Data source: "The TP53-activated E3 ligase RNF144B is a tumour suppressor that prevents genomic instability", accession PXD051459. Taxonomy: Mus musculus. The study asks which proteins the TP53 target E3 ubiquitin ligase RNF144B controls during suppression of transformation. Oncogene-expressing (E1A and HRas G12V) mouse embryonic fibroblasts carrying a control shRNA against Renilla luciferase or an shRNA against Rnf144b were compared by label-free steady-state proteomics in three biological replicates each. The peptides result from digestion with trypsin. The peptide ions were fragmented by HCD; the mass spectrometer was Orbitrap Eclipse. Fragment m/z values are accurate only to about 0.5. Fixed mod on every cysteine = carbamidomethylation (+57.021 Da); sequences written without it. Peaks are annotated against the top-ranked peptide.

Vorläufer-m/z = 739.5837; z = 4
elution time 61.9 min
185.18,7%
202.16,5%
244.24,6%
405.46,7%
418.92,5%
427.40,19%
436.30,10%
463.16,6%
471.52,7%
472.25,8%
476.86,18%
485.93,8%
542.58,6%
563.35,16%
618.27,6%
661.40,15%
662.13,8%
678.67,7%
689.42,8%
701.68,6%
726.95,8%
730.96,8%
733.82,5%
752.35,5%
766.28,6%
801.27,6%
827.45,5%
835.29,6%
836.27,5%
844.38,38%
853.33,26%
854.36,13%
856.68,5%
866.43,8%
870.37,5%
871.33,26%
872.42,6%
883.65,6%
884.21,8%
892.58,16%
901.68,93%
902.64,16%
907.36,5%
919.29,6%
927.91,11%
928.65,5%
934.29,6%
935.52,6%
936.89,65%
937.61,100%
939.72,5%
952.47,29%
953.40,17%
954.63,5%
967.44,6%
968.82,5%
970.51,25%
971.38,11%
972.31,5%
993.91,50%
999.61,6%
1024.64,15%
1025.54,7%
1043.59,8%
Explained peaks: y4 at 563.35, y7 at 866.43, y8 at 967.44, y9 at 1024.64, y12²⁺ at 726.95, y15²⁺ at 901.68, y16²⁺ at 936.89, y17²⁺ at 993.91, b2 at 202.16, b8 at 871.33, b8²⁺ at 436.30, b9 at 970.51, b9²⁺ at 485.93, y15-H2O²⁺ at 892.58, b2-NH3 at 185.18, b8-H2O at 853.33, b9-H2O at 952.47, y5-NH3 or y11²⁺ at 661.40, b25³⁺ or y16-H2O²⁺ at 927.91, b8-H2O isotope at 854.36, b8 isotope at 872.42, b9-H2O isotope at 953.40, b9 isotope at 971.38, y9 isotope at 1025.54
ID: NSVCHTATVIAN[+0.9840]SFMHCGTTSDQFLR, probable
Theoretical neutral mass: 2954.3109 Da
Mass error: -1.8 ppm
Taxon: Mus musculus
Precursor neutral mass: 2954.306 Da
Order taken from the database: N1-S2, V3-T8, N12-F14, M15-C17, T20-D22, Q23-R26